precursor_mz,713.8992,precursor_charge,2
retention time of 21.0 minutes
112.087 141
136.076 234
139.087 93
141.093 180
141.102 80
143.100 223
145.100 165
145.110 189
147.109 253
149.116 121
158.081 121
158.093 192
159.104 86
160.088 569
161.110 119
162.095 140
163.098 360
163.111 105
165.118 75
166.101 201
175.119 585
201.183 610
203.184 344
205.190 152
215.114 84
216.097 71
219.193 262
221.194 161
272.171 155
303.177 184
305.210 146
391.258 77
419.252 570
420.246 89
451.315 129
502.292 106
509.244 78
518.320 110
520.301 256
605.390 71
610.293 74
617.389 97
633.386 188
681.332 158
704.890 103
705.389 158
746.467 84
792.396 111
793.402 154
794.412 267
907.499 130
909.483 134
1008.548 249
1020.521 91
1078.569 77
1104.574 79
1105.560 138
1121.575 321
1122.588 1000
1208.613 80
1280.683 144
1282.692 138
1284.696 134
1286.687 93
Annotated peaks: 175.119 = y1; 909.483 = y8; 1008.548 = y9; 419.252 = b1; 518.320 = b2; 617.389 = b3; 158.093 = y1-17; 792.396 = y7-18; 391.258 = a1; 704.890 = parent-18(2+); 705.389 = parent-17(2+); 112.087 = immonium R-17; 136.076 = immonium Y; 305.210 = cleaved tag
Top candidate: (+304.21)-NVVVYATSNR (fairly high, 90%)
PTMs: an iTRAQ 8-plex tag on the N-terminus
Formula: C55[13C]7H103N18[15N]O19
Theoretical neutral mass: 1425.7883 Da
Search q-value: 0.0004
Species: Microcystis aeruginosa
Observed mass: 1425.784 Da

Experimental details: Origin (species): Microcystis aeruginosa. Sample conditions: strain: FACHB-905; material: cells; medium: BG-11 with varied phosphorus; time: 7 days; mixed conditions: phosphorus 5.4 mg/L (2 replicates), 0.054 mg/L (3 replicates), 0 mg/L (3 replicates); fraction: SCX fraction 5. Digestion of the proteins employed trypsin. The spectra come from Q Exactive HF, and fragmentation was by HCD.